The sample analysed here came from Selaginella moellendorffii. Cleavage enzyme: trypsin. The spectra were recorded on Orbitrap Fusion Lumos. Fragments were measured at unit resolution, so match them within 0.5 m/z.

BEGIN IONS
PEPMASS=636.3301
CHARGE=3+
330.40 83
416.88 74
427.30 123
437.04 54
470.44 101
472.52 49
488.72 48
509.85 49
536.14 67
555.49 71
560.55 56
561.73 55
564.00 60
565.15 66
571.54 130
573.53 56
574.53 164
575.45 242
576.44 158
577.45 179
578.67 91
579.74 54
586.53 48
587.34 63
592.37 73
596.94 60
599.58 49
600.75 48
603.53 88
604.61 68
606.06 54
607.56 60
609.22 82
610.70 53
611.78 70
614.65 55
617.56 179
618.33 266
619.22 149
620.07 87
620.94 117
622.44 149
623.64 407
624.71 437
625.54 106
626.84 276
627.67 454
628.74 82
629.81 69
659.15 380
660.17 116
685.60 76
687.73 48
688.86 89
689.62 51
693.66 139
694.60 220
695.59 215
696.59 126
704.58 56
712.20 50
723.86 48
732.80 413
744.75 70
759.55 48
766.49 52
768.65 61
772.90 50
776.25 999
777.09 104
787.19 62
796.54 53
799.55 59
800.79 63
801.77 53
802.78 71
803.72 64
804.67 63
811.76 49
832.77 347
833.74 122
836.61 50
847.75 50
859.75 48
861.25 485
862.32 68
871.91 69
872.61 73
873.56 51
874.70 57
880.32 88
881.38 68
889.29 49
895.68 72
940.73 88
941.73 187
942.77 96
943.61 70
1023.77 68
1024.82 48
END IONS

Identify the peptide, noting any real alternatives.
{"WGISFANIADFSKPPEK": "98%"}

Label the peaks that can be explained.
470.44 -> y(4) | 574.53 -> y(16)^3+ | 623.64 -> y(11)^2+ | 659.15 -> y(12)^2+ | 732.80 -> y(13)^2+ | 776.25 -> b(7) or y(14)^2+ | 832.77 -> y(15)^2+ | 861.25 -> y(16)^2+

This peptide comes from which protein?
Mitochondrial pyruvate carrier (SELMODRAFT_143336, D8R3G4), residues 27 to 43.

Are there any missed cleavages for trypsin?
Missed sites: 0.

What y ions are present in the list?
y4, y11, y12, y13, y15 and y16.

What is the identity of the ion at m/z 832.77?
Peak m/z 832.77 -> y(15)^2+: the last 15 residues (ISFANIADFSKPPEK), charge 2+.